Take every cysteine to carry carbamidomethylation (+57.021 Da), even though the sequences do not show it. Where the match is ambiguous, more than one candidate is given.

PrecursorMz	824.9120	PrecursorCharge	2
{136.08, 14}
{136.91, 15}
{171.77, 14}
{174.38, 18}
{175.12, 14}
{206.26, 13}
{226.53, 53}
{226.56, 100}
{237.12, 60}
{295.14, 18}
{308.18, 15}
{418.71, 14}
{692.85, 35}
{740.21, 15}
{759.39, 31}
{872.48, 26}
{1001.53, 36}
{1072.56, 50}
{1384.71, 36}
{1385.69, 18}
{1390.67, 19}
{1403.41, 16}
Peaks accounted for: 136.08 is imm Y; 175.12 is y1; 237.12 is a2; 692.85 is y12(2+); 759.39 is y6; 872.48 is y7; 1001.53 is y8; 1072.56 is y9; 1384.71 is y12
Potential peptides: {"TYPSQAELNDIIER": "90%"}
Modified residues: none | Calculated mass: 1647.8104 Da | Precursor error: -0.6 ppm | Explained intensity: 48%

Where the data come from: The origin of the sample is Fomitopsis pinicola. Shotgun proteomics compared the brown-rot fungus Fomitopsis pinicola grown in solid-state culture on pine wood under normoxia (air) and anoxia (nitrogen). The aim was to characterise the molecular changes, including wood-degrading enzymes, induced by each atmosphere. Cleaved with trypsin. MS/MS acquired on Orbitrap Exploris 480.